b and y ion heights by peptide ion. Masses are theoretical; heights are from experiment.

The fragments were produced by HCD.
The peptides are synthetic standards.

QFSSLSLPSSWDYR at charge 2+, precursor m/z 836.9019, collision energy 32
- 175.12|4 = y1
- 276.13|10 = b2
- 338.18|34 = y2
- 363.17|5 = b3
- 450.20|1 = b4
- 453.21|2 = y3
- 455.71|2 = y7++
- 563.28|1 = b5
- 639.29|2 = y4
- 650.31|1 = b6
- 726.32|3 = y5
- 763.40|1 = b7
- 813.35|4 = y6
- 910.41|100 = y7
- 1023.49|18 = y8
- 1110.52|42 = y9
- 1223.61|9 = y10
- 1310.64|9 = y11
- 1397.67|20 = y12
- 1544.74|1 = y13

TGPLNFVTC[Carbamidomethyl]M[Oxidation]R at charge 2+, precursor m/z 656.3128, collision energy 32
- 159.08|6 = b2
- 175.12|9 = y1
- 256.13|60 = b3
- 322.15|6 = y2
- 369.21|11 = b4
- 482.18|18 = y3
- 483.26|7 = b5
- 528.75|1 = y8++
- 577.28|42 = y9++
- 583.23|86 = y4
- 605.79|5 = y10++
- 630.32|8 = b6
- 682.30|100 = y5
- 729.39|2 = b7
- 829.37|67 = y6
- 943.41|90 = y7
- 1056.50|20 = y8
- 1153.55|3 = y9
- 1210.57|1 = y10

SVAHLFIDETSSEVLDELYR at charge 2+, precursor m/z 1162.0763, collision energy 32
- 175.12|21 = y1
- 258.14|13 = b3
- 395.20|100 = b4
- 508.29|69 = b5
- 580.31|27 = y4
- 655.36|46 = b6
- 768.44|14 = b7
- 907.49|17 = y7
- 1033.51|24 = y17++
- 1123.56|14 = y9
- 1311.64|16 = y11
- 1440.69|34 = y12
- 1555.71|46 = y13
- 1668.80|37 = y14
- 1815.86|56 = y15
- 1928.95|24 = y16

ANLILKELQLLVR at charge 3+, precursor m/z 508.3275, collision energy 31
- 175.12|36 = y1
- 186.09|88 = b2
- 299.17|31 = b3
- 387.27|39 = y3
- 499.82|63 = y8++
- 500.36|44 = y4
- 556.36|100 = y9++
- 612.91|78 = y10++
- 628.41|30 = y5
- 669.45|72 = y11++
- 741.50|35 = y6
- 870.54|54 = y7
- 998.64|30 = y8
- 1111.72|10 = y9

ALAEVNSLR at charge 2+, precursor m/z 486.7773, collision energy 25
- 175.12|4 = y1
- 185.13|50 = b2
- 256.17|13 = b3
- 288.20|1 = y2
- 294.68|1 = y5++
- 359.20|1 = y6++
- 375.24|4 = y3
- 385.21|8 = b4
- 394.72|11 = y7++
- 451.26|6 = y8++
- 484.28|2 = b5
- 489.28|25 = y4
- 588.35|37 = y5
- 598.32|1 = b6
- 685.35|1 = b7
- 717.39|35 = y6
- 788.43|100 = y7
- 901.51|1 = y8

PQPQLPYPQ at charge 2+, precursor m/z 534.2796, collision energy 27
- 147.08|29 = y1
- 226.12|15 = b2
- 244.13|100 = y2
- 407.19|4 = y3
- 451.23|8 = b4
- 504.25|11 = y4
- 564.31|26 = b5
- 617.33|2 = y5
- 661.37|4 = b6
- 824.43|36 = b7
- 842.44|3 = y7

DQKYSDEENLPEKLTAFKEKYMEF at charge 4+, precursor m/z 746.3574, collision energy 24
- 166.09|43 = y1
- 244.09|32 = b2
- 295.13|6 = y2
- 372.19|7 = b3
- 433.68|4 = b7++
- 487.74|4 = y7++
- 498.20|9 = b8++
- 535.25|9 = b4
- 555.22|26 = b9++
- 561.27|4 = y8++
- 587.64|31 = y14+++
- 611.76|16 = b10++
- 622.28|3 = b5
- 625.33|7 = y15+++
- 663.34|9 = y16+++
- 703.85|4 = y11++
- 706.36|5 = y17+++
- 717.33|5 = y5
- 749.37|6 = y18+++
- 767.90|5 = y12++
- 816.73|9 = y20+++
- 832.42|3 = y13++
- 846.37|10 = y6
- 866.35|11 = b7
- 871.08|23 = y21+++
- 880.95|100 = y14++
- 896.77|9 = b22+++
- 913.78|15 = y22+++
- 931.44|4 = b16++
- 937.49|7 = y15++
- 939.78|9 = b23+++
- 974.47|8 = y7
- 994.51|8 = y16++
- 995.40|6 = b8
- 1109.44|19 = b9
- 1222.52|7 = b10
- 1224.59|3 = y20++

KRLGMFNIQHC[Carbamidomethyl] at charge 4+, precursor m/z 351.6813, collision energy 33
- 179.05|90 = y1
- 228.16|12 = b4++
- 279.13|14 = y4++
- 285.20|10 = b2
- 293.68|30 = b5++
- 316.11|100 = y2
- 367.21|22 = b6++
- 424.23|69 = b7++
- 444.17|39 = y3
- 455.31|23 = b4
- 480.78|10 = b8++
- 557.25|8 = y4
- 586.35|52 = b5
- 733.42|20 = b6
- 847.46|7 = b7

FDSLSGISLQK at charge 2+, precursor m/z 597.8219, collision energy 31
- 147.11|55 = y1
- 263.10|78 = b2
- 275.17|17 = y2
- 350.13|45 = b3
- 388.26|11 = y3
- 475.29|35 = y4
- 645.39|44 = y6
- 732.43|100 = y7
- 845.51|24 = y8
- 932.54|54 = y9

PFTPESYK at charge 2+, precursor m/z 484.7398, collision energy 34
- 147.11|100 = y1
- 245.13|47 = b2
- 310.18|25 = y2
- 346.18|17 = b3
- 397.21|37 = y3
- 623.30|82 = y5
- 724.35|51 = y6
- 871.42|34 = y7

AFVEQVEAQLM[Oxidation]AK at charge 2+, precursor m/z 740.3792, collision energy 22
- 147.11|5 = y1
- 218.15|14 = y2
- 219.11|47 = b2
- 318.18|35 = b3
- 365.19|21 = y3
- 403.71|1 = y7++
- 447.22|23 = b4
- 453.24|1 = y8++
- 478.27|22 = y4
- 517.27|8 = y9++
- 575.28|25 = b5
- 581.79|13 = y10++
- 606.33|22 = y5
- 631.33|32 = y11++
- 674.35|35 = b6
- 677.37|41 = y6
- 704.86|4 = y12++
- 803.39|13 = b7
- 806.41|100 = y7
- 874.43|11 = b8
- 905.48|62 = y8
- 1002.49|9 = b9
- 1033.53|42 = y9
- 1115.57|10 = b10
- 1162.58|47 = y10
- 1261.65|13 = y11
- 1262.61|9 = b11
- 1333.65|3 = b12